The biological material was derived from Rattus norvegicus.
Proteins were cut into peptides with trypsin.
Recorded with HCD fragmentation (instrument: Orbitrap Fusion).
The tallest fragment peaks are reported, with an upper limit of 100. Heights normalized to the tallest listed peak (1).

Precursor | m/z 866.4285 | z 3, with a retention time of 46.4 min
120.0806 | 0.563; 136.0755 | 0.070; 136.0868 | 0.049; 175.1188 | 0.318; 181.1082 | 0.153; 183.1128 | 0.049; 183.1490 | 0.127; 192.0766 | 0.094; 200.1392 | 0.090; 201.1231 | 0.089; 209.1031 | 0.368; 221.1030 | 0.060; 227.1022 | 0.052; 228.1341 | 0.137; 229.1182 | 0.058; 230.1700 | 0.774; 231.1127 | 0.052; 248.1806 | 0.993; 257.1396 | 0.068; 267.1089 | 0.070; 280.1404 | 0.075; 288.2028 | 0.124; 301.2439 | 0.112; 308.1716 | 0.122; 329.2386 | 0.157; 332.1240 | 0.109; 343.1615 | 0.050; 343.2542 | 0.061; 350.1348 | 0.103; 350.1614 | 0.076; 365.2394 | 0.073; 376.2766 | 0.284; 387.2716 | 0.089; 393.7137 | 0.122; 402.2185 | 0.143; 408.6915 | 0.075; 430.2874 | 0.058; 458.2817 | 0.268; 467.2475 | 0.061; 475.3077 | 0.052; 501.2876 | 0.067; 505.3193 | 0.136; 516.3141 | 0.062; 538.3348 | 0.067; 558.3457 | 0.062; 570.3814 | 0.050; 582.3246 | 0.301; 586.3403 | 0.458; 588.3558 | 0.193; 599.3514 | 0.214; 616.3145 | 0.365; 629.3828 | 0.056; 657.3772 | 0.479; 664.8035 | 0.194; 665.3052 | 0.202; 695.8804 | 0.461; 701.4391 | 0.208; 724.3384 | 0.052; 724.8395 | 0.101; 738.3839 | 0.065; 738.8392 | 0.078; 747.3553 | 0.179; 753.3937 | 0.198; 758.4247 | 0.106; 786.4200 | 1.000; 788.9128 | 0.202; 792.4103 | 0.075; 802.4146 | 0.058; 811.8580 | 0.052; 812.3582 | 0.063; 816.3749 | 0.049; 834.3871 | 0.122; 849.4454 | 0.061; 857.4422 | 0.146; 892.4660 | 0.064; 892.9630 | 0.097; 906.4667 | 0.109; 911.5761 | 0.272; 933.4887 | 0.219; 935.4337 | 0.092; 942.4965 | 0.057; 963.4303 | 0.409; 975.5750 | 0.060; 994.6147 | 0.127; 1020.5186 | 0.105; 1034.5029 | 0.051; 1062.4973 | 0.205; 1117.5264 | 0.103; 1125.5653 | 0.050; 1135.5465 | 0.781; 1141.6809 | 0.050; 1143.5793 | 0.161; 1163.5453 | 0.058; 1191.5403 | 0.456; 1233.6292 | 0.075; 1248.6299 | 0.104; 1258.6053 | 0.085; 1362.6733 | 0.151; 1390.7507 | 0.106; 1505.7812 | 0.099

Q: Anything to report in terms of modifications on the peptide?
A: Yes; a TMT 6/10/11-plex tag on the N-terminus, oxidation on M12, oxidation on M16 and a TMT 6/10/11-plex tag on K18.

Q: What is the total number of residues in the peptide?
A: 18 amino acid residues.

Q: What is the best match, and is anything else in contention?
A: [TMT6plex]-GDVDMSEVEHFM[Oxidation]PILM[Oxidation]EK[TMT6plex]
Est. probability: 0.99

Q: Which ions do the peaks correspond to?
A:
mz,ion
230.1700,cleaved tag
120.0806,Imm-F
1191.5403,b9
963.4303,b7
616.3145,b4
376.2766,y1
911.5761,y6-CH4SO
701.4391,y4-CH4SO
1062.4973,b8
665.3052,b10^2 iso1
664.8035,b10^2
588.3558,y3-CH4SO
747.3553,b5
402.2185,b2
505.3193,y2
834.3871,b6
935.4337,a7
501.2876,b3
812.3582,b12^2 iso1
975.5750,y6
1163.5453,a9
811.8580,b12^2
1034.5029,a8
816.3749,b6-H2O

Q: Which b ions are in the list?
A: b2, b3, b4, b5, b6, b7, b8, b9, b10 and b12.

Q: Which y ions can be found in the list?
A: y1, y2 and y6.